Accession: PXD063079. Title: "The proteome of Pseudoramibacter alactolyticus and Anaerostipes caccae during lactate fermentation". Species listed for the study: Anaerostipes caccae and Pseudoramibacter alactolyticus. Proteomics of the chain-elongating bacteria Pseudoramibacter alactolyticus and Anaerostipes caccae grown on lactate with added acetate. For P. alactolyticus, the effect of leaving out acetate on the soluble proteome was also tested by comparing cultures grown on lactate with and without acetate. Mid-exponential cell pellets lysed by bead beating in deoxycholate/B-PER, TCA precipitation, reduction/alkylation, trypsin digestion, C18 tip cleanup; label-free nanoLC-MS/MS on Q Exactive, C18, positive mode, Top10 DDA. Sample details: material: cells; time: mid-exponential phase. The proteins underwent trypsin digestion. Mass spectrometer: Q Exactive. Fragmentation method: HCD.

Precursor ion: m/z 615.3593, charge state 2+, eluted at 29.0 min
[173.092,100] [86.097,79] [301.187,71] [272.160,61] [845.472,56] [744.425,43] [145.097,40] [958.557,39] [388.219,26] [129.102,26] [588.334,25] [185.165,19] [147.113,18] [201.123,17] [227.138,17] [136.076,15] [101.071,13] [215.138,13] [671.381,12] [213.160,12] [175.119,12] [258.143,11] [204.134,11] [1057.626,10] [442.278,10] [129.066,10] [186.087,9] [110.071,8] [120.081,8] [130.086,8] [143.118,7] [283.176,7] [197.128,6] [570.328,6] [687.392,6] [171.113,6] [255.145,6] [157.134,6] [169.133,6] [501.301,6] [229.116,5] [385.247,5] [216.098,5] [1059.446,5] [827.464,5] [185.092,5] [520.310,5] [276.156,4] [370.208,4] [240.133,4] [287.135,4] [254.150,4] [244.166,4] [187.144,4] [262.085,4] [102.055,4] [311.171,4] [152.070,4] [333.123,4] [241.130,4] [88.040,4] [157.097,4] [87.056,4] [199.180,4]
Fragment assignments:
b2	173.092
Imm-L/I	86.097
y3	301.187
b3	272.160
y9	845.472
y8	744.425
a2	145.097
y10	958.557
y4	388.219
y1-H2O	129.102
y6	588.334
VL-CO internal	185.165
y1	147.113
SL internal	201.123
LT internal	215.138
VL internal	213.160
TGV internal	258.143
y2	204.134
y11	1057.626
y1-NH3	130.086
AV-CO internal	143.118
y3-H2O	283.176
LT-H2O internal	197.128
y6-H2O	570.328
AV internal	171.113
y5	501.301
b4	385.247
y9-H2O	827.464
SP internal	185.092
y11-H2O^2+	520.310
y4-H2O	370.208
TGV-H2O internal	240.133
b3-H2O	254.150
a3	244.166
LT-CO internal	187.144
GV internal	157.097
Candidates, best first:
- TAVLTGVSLSPGK	high, 99%
Elemental formula: C54H96N14O18 | Precursor error: +1.1 ppm | Matched intensity: 80% | Backbone bonds with an ion: 10 of 12 | Taxon: Pseudoramibacter alactolyticus | Neutral mass: 1228.704 Da | Residues the ladder does not order: T1-A2, G6-V7